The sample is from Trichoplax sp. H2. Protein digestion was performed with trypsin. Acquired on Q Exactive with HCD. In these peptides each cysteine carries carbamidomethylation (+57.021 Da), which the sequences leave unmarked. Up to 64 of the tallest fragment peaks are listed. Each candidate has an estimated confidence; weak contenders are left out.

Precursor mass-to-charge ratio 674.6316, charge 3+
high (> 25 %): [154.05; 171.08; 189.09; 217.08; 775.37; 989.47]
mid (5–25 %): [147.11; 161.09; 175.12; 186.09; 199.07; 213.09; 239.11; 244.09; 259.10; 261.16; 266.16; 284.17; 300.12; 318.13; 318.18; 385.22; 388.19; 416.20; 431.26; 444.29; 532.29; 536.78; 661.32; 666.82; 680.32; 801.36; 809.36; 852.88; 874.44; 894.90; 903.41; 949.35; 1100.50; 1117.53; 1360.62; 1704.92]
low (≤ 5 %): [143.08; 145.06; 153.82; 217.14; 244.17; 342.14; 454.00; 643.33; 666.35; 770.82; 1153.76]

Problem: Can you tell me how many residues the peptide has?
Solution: Number of residues: 19.

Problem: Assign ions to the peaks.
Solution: int. SG at 145.06, y1 at 147.11, int. GQ at 186.09, a2 at 189.09, b2-18 at 199.07, b2 at 217.08, int. TH at 239.11, int. QD at 244.09, int. SGN at 259.10, y2-18 at 266.16, y2 at 284.17, b3-18 at 300.12, b3 at 318.13, y3 at 385.22, y6^2 at 388.19, y4 at 532.29, y5 at 661.32, y12^2 at 680.32, y6 at 775.37, y15^2 at 809.36, y16^2 at 852.88, y7 at 874.44, y17-17^2 at 894.90, y17^2 at 903.41, y8 at 989.47, y9-17 at 1100.50, y9 at 1117.53

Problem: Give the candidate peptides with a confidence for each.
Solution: SETSGNSGGQQDVNEFTHK [secure]